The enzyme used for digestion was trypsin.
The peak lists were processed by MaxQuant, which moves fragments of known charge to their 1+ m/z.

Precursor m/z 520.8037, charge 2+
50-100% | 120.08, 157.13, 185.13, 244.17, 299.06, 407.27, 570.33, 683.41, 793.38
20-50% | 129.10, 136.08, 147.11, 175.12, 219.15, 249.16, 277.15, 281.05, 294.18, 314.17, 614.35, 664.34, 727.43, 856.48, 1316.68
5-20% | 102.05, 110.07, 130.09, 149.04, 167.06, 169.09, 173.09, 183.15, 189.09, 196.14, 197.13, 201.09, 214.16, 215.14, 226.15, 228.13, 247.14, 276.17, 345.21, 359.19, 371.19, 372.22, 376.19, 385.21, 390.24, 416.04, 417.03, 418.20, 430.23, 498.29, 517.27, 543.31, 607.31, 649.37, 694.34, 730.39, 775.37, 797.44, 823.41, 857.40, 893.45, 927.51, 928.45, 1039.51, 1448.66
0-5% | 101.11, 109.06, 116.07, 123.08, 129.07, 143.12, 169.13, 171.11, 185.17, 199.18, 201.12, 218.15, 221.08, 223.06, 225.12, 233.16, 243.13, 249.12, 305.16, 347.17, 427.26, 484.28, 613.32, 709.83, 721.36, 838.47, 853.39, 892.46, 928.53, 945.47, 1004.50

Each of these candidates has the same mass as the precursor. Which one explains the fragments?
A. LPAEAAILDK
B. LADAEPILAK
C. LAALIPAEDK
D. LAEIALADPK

Answer: D

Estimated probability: 99%
Peak assignments:
y2: 244.17
b2: 185.13
a2: 157.13
y6: 614.35
b3: 314.17
y8: 856.48
y1: 147.11
y1-H2O: 129.10
y7: 727.43
y9: 927.51
y5: 543.31
y1-NH3: 130.09
y4: 430.23
E immonium: 102.05
int AEIA: 385.21
y2-H2O: 226.15
b5: 498.29
b8: 797.44
y3: 359.19
int ALAD: 371.19
b4: 427.26
y8-H2O: 838.47
K immonium: 101.11